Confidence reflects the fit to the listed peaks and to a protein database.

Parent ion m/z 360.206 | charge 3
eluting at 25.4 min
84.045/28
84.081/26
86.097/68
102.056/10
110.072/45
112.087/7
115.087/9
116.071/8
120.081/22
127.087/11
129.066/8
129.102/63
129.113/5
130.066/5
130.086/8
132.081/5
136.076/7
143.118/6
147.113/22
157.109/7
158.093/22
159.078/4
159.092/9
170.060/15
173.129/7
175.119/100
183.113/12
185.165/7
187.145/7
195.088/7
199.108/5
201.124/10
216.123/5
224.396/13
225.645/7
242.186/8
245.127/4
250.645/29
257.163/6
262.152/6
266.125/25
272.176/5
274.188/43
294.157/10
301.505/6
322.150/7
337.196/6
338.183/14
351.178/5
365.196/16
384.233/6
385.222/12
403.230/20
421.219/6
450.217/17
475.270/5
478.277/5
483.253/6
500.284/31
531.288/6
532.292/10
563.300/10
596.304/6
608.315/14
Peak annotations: y1 = 175.12; y2 = 274.19; y3 = 403.23; y4 = 500.28; y4^2 = 250.65; b2 = 129.07; b3 = 266.13; b4 = 365.20; b5 = 478.28; y1-18 = 157.11; y1-17 = 158.09; y2-17 = 257.16; y3-18 = 385.22; y4-17 = 483.25; a4 = 337.20; GH internal = 195.09; TP internal = 199.11; GHV internal = 294.16; immonium E-18 = 84.05; immonium L/I = 86.10; immonium E = 102.06; immonium H = 110.07; immonium R-17 = 112.09; immonium R = 129.11
Interpretation: AGHVLTPEVR (firm, 99%)
Molecular formula: C47H79N15O14
Monoisotopic mass: 1077.5931 Da
Backbone bonds with an ion: 8 of 9
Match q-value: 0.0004
Organism: Streptomyces peucetius
Measured neutral mass: 1077.596 Da
Order taken from the database: A1-G2

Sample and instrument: Derived from Streptomyces peucetius subsp. caesius. Cleavage enzyme: trypsin. The mass spectrometer used was Q Exactive HF, with HCD as the fragmentation method.